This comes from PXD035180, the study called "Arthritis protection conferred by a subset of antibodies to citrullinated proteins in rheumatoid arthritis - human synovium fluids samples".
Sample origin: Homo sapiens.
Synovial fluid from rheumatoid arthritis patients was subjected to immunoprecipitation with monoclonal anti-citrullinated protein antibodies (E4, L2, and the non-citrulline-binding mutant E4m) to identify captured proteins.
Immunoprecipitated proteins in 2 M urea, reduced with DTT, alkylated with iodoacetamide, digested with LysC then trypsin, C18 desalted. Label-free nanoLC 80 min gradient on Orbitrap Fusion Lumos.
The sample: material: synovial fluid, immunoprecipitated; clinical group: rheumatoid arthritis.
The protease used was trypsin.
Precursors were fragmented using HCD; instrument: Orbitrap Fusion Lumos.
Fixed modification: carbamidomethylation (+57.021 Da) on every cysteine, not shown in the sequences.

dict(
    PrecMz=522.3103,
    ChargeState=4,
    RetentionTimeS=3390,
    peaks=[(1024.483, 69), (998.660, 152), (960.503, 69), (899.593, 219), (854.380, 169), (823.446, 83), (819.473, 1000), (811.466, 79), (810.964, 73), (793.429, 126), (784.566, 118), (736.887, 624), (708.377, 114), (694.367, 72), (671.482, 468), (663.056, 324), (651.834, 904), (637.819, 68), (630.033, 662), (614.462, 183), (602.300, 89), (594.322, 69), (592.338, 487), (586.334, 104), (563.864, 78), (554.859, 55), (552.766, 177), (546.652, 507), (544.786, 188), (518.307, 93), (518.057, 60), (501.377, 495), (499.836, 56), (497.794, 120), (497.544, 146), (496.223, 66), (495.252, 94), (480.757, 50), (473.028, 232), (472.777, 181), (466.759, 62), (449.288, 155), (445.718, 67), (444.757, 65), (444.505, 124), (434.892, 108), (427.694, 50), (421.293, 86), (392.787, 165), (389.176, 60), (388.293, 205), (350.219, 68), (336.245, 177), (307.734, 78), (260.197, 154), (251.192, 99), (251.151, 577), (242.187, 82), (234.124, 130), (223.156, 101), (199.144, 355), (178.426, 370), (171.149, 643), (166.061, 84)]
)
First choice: VVLHPNYHQVDIGLIKLK
ID confidence: 0.99
Modifications: none | Calculated mass: 2085.2099 Da | Error: +1.1 ppm | Share of listed intensity explained: 87% | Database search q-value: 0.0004 | Source protein: Haptoglobin-related protein (HPR, P00739) | Position in protein: 178-195 | Observed mass: 2085.212 Da | Order not fixed by the main ion series: P5-Y7, L17-K18
Fragment matches: 260.197 y2+, 388.293 y3+, 501.377 y4+, 251.192 y4++, 614.462 y5+, 307.734 y5++, 671.482 y6+, 336.245 y6++, 784.566 y7+, 392.787 y7++, 899.593 y8+, 998.660 y9+, 499.836 y9++, 563.864 y10++, 819.473 y14++, 546.652 y14+++, 592.338 y15+++, 444.505 y15++++, 630.033 y16+++, 472.777 y16++++, 663.056 y17+++, 497.544 y17++++, 199.144 b2+, 449.288 b4+, 823.446 b7+, 960.503 b8+, 480.757 b8++, 544.786 b9++, 594.322 b10++, 651.834 b11++, 434.892 b11+++, 708.377 b12++, 736.887 b13++, 793.429 b14++, 242.187 y2-H2O+, 554.859 y10-H2O++, 810.964 y14-NH3++, 171.149 a2+, 421.293 a4+, 518.057 precursor-NH3++++, 223.156 int LH-CO, 251.151 int LH, 350.219 int VLH, 444.757 y15++++ iso1, 473.028 y16++++ iso1, 497.794 y17++++ iso1, 518.307 precursor-NH3++++ iso1, 811.466 y14-NH3++ iso1